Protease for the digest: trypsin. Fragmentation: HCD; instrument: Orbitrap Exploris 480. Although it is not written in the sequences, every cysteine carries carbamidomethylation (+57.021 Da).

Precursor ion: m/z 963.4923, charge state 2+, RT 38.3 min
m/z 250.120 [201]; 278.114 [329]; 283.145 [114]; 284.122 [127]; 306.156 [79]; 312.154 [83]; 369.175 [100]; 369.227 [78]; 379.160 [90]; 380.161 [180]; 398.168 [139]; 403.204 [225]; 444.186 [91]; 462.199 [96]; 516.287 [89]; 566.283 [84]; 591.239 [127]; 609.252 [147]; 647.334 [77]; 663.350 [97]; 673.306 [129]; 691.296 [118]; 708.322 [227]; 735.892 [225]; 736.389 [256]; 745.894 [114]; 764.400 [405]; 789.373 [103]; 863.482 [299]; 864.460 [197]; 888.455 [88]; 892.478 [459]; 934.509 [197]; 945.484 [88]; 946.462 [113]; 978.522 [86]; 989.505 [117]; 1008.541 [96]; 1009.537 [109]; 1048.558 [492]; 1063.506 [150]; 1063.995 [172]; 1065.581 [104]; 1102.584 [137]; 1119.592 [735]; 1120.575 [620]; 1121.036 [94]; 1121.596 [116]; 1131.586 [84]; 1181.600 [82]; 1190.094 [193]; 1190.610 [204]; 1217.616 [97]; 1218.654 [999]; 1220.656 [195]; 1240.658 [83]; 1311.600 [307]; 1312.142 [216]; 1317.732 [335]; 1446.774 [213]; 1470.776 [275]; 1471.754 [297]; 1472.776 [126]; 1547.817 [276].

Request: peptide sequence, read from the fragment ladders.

The precursor sits at m/z 963.4923 with charge 2+, so the neutral mass is 1924.970 Da.

y series from the C-terminal end, starting value H2O + H+ (19.018):
y(n) 403.204: +384.186 = a gap (residues unknown)
y(n) 516.287: +113.083 = L/I
y(n) 663.350: +147.063 = F
y(n) 764.400: +101.050 = T
y(n) 863.482: +99.082 = V
y(n) 934.509: +71.027 = A
y(n) 1048.558: +114.049 = N
y(n) 1119.592: +71.034 = A
y(n) 1218.654: +99.062 = V
y(n) 1317.732: +99.078 = V
y(n) 1446.774: +129.042 = E
y(n) 1547.817: +101.043 = T
From the last y ion up to MH+: 378.16 = a gap (residues unknown)

From a start of one proton (1.007), the b ions read from the N-terminal end:
b2 278.114: +277.107 = possibly N + Y
b3 379.160: +101.046 = T
b5 609.252: +230.092 = possibly E + T, or M + V
b6 708.322: +99.070 = V
b(n) 1063.506: +355.184 = a gap (residues unknown)

These singly charged ions give only part of the sequence: {277.107}TTEVVANAVTFL{384.186}. I and L are not distinguished.

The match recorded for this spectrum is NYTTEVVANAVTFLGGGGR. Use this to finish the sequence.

Gap 277.107 -> NY (277.106)
Gap 384.186 -> GGGGR (384.187)
Peptide mass: 1924.964 Da (calculated).

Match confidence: high
Peak labels:
1218.654,y13
1119.592,y12
1048.558,y11
764.400,y8
1317.732,y14
278.114,b2
863.482,y9
1547.817,y16
708.322,b6
403.204,y5
1446.774,y15
250.120,a2
934.509,y10
1063.506,b10
609.252,b5
1102.584,y12-NH3
591.239,b5-H2O
691.296,b6-NH3
789.373,b7-H2O
663.350,y7
462.199,b4-H2O
379.160,b3
516.287,y6